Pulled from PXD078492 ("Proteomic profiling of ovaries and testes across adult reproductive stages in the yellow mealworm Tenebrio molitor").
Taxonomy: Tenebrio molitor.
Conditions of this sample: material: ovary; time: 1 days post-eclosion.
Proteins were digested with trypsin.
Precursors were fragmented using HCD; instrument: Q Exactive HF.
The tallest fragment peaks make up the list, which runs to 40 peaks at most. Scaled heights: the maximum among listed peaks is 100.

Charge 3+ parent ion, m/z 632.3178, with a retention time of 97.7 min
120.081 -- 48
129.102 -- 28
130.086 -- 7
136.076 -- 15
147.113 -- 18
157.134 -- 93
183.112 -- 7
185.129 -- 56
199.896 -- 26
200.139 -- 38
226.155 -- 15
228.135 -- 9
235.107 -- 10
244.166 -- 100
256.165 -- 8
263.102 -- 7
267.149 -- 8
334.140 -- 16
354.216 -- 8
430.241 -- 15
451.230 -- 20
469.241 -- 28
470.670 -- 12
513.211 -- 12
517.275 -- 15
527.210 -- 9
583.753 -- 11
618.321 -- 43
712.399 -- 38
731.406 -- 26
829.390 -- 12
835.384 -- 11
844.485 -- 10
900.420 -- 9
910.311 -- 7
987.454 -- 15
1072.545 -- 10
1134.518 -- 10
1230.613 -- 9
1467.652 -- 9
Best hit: ALADFFSASC(cam)LPGAKDPK (prob. 90%)
Mods: carbamidomethylation on C10
Calculated mass: 1893.9295 Da
Error: +1.1 ppm
Bond coverage: 7 of 17
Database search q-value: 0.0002
From protein: Transferrin-like domain-containing protein (GEV33_008718, A0A8J6LC27)
Protein positions: 808-825
Protein's organism: Tenebrio molitor
Peak annotations: F immonium at 120.081, y_1-H2O at 129.102, y_1-NH3 at 130.086, y_1 at 147.113, a_2 at 157.134, b_2 at 185.129, internal AK at 200.139, y_2-H2O at 226.155, internal FS at 235.107, y_2 at 244.166, b_3 at 256.165, internal DF at 263.102, internal ADF at 334.140, internal PGAK at 354.216, internal PGAKD at 469.241, y_7 at 712.399, y_10 at 1072.545, y_12 at 1230.613